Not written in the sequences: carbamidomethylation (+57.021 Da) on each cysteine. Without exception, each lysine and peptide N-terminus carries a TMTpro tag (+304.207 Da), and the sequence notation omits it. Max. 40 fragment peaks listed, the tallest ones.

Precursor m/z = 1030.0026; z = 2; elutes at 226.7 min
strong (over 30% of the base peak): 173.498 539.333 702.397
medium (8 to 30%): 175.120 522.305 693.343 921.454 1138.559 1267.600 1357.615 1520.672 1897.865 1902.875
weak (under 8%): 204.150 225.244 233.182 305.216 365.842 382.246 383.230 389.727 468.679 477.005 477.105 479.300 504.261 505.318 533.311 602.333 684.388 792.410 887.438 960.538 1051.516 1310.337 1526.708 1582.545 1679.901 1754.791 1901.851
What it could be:
1. PMCVESFSDYPPLGR - 99%
PTMs: only the fixed ones
Elemental formula: C85[13C]7H140N20[15N]2O27S2
Calculated mass: 2057.9875 Da
Matched intensity: 59%
Bond coverage: 7 of 14
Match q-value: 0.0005
Protein: Elongation factor 1-alpha 1 (Eef1a1, P10126)
Location: 409-423
Protein's organism: Mus musculus
Precursor neutral mass: 2057.991 Da
Ion assignments: 175.120 y1; 305.216 cleaved tag; 505.318 a2; 522.305 y5-NH3; 533.311 b2; 539.333 y5; 693.343 b3; 702.397 y6; 792.410 b4; 887.438 y8-NH3; 921.454 b5; 1138.559 y10; 1267.600 y11; 1357.615 b9; 1520.672 b10; 1526.708 y13

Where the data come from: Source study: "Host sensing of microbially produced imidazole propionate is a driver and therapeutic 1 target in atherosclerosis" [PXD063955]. Sample source (organism): Mus musculus. Enzyme used for proteolysis: trypsin. Spectra were acquired by HCD fragmentation; the instrument was Orbitrap Fusion.